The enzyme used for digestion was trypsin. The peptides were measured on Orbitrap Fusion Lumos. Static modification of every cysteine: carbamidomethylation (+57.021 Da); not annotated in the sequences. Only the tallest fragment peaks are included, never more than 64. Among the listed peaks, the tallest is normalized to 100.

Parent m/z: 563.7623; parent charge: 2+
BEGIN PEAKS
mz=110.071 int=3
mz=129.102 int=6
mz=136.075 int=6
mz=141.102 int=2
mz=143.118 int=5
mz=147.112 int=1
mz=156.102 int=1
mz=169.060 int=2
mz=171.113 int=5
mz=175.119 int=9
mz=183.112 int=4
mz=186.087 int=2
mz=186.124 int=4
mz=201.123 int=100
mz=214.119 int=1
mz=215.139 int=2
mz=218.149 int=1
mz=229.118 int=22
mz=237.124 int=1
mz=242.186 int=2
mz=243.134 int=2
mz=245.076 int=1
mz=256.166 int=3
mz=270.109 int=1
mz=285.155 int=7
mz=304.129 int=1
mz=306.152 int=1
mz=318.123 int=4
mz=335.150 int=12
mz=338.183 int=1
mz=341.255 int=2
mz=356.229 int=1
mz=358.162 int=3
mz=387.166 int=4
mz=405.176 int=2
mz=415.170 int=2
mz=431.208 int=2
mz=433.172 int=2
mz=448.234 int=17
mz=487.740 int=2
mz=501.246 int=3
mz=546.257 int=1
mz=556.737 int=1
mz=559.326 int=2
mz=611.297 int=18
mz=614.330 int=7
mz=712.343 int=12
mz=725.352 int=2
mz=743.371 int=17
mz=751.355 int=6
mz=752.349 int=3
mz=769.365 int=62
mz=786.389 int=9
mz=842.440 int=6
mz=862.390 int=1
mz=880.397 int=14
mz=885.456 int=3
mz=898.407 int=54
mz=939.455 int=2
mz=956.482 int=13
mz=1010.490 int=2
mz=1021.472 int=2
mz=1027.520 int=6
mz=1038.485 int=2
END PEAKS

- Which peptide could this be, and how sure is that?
  DLEGTYLCR
Probability correct: 99%

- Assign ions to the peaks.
  201.123 (a2) | 769.365 (y6) | 898.407 (y7) | 229.118 (b2) | 611.297 (y4) | 448.234 (y3) | 880.397 (y7-18) | 712.343 (y5) | 335.150 (y2) | 175.119 (y1) | 751.355 (y6-18) | 136.075 (immonium Y) | 318.123 (y2-17) | 358.162 (b3) | 431.208 (y3-17) | 215.139 (int(LE-28)) | 243.134 (int(LE)) | 306.152 (y4^2+)

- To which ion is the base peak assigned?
  m/z 201.123 is a2: the first 2 residues (DL), charge 1+, minus CO.

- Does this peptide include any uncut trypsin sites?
  No.